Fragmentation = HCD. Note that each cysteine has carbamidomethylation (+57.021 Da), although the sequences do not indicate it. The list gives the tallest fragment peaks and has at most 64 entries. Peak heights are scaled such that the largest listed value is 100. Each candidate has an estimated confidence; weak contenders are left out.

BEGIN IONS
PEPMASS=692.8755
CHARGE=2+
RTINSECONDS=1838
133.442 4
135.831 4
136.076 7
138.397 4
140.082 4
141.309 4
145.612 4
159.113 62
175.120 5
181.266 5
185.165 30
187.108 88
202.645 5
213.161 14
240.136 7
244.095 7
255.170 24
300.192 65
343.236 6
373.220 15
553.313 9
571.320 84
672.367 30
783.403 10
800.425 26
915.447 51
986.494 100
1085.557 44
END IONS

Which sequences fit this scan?
SVIVADQTPTPTR
Assignment confidence: almost certain, 99%
Also possible: none found

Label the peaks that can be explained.
| m/z | ion |
|---|---|
| 159.11 | a_2 |
| 175.12 | y_1 |
| 185.17 | internal-VI-CO |
| 187.11 | b_2 |
| 213.16 | internal-VI |
| 244.10 | internal-DQ |
| 300.19 | b_3 |
| 373.22 | y_3 |
| 553.31 | y_5-H2O |
| 571.32 | y_5 |
| 672.37 | y_6 |
| 783.40 | y_7-NH3 |
| 800.43 | y_7 |
| 915.45 | y_8 |
| 986.49 | y_9 |
| 1085.56 | y_10 |

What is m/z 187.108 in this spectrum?
The ion b_2 accounts for m/z 187.108: the first 2 residues (SV), charge 1+.

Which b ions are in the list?
b2 and b3.

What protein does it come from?
Cyclic AMP-dependent transcription factor ATF-2 (ATF2, P15336), residues 62 to 74.